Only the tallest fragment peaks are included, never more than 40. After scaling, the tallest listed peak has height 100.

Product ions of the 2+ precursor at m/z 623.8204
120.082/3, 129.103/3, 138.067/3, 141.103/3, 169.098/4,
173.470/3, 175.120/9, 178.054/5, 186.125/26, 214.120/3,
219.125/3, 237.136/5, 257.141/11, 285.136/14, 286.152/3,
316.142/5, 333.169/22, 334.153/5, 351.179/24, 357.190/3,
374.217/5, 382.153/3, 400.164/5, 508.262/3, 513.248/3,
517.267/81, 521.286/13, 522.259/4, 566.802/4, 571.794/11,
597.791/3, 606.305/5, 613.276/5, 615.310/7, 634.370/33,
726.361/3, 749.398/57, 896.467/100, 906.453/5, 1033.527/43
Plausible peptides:
1. NVHFDIFAQR - almost certain, 99%
PTMs: none; Calculated mass: 1245.6255 Da; Explained intensity: 89%; Source protein: Exported protein (KsCSTR_01660, Q1PUX8); Location: 72-81; Taxon: Kuenenia stuttgartiensis; Observed mass: 1245.626 Da
Annotated peaks: 120.082 -> immonium F | 175.120 -> y(1) | 186.125 -> a(2) | 214.120 -> b(2) | 237.136 -> int VH | 257.141 -> int HF-CO | 285.136 -> int HF | 286.152 -> y(2)-NH3 | 333.169 -> b(3)-H2O | 334.153 -> b(3)-NH3 | 351.179 -> b(3) | 357.190 -> y(3)-NH3 | 374.217 -> y(3) | 400.164 -> int HFD | 508.262 -> y(8)-H2O++ | 513.248 -> int HFDI | 517.267 -> y(8)++ | 521.286 -> y(4) | 566.802 -> y(9)++ | 613.276 -> b(5) | 615.310 -> parent-NH3++ | 634.370 -> y(5) | 726.361 -> b(6) | 749.398 -> y(6) | 896.467 -> y(7) | 1033.527 -> y(8)

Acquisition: The sample was prepared from Candidatus Kuenenia stuttgartensis. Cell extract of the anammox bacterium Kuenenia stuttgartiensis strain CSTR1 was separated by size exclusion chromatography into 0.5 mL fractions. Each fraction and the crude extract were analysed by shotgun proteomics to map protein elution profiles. Sample details: run type: fraction series; strain: CSTR1; material: cell extract; extract: size exclusion fraction F18 (0.5 mL); fraction: F18. Cleavage enzyme: trypsin. Setup: Orbitrap Fusion, HCD.